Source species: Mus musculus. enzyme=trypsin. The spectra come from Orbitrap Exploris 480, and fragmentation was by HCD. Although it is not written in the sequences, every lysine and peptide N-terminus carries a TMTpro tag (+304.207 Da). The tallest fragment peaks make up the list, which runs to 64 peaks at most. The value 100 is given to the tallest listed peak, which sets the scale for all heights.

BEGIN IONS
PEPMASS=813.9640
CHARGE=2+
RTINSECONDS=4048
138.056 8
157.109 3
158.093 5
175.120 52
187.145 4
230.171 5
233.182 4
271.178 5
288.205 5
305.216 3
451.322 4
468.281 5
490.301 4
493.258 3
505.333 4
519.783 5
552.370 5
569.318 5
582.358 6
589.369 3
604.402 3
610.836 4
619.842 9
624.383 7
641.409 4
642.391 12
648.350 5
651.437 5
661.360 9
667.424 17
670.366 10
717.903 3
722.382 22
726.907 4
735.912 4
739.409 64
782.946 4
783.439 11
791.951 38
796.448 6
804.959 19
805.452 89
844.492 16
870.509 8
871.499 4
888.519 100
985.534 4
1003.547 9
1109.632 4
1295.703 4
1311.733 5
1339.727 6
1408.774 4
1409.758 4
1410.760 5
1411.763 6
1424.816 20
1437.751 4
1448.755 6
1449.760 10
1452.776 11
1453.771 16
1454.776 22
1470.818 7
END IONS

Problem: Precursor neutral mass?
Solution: First m/z − 1.00728, then × 2: 1625.913 Da.

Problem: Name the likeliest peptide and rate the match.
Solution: YRDPTTVTTLR (firm)

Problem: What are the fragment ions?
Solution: 175.120 is y1+ +R; 288.205 is y2+ +L; 490.301 is y4+ +TT; 589.369 is y5+ +V; 888.519 is y8+ +PTT; 1003.547 is y9+ +D; 468.281 is b1+ +Y; 624.383 is b2+ +R; 739.409 is b3+ +D; 519.783 is b6++ +PTT; 569.318 is b7++ +V; 619.842 is b8++ +T; 1339.727 is b9+ +T; 670.366 is b9++; 726.907 is b10++ +L; 157.109 is y1-H2O+; 158.093 is y1-NH3+; 271.178 is y2-NH3+; 870.509 is y8-H2O+; 871.499 is y8-NH3+; 985.534 is y9-H2O+; 722.382 is b3-NH3+; 610.836 is b8-H2O++; 661.360 is b9-H2O++; 717.903 is b10-H2O++; 1311.733 is a9+; 804.959 is precursor-H2O++; 805.452 is precursor-NH3++; 305.216 is whole tag

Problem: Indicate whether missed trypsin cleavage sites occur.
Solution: Yes, 1: after R2.